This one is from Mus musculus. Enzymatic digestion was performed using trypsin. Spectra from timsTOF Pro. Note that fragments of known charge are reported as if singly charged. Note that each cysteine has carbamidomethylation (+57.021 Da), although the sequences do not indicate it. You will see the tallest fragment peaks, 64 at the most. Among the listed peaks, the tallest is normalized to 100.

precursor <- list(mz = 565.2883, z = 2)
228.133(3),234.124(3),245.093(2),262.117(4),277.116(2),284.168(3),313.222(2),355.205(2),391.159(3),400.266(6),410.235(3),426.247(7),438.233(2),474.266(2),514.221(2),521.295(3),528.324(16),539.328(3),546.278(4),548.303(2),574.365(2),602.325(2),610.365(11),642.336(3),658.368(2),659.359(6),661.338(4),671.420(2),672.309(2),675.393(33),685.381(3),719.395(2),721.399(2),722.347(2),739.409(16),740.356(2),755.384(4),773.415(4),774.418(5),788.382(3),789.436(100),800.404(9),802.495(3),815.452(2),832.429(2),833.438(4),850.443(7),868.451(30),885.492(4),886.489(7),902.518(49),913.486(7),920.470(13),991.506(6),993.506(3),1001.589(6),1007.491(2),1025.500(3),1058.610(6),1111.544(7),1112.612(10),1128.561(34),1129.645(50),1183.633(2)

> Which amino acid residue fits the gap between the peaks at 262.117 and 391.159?
The two peaks differ by 129.042; this matches glutamate (E), residue mass 129.043.

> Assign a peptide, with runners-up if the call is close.
NFEEALAAHK, near certain, 99%

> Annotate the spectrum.
284.168 (y2), 355.205 (y3), 426.247 (y4), 539.328 (y5), 610.365 (y6), 739.409 (y7), 868.451 (y8), 262.117 (b2), 391.159 (b3), 721.399 (y7-H2O), 850.443 (y8-H2O), 245.093 (b2-NH3), 234.124 (a2)

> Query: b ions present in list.
b2 and b3.

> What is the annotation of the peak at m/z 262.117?
That peak, m/z 262.117, is b2: the first 2 residues (NF), charge 1+.

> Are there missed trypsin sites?
None.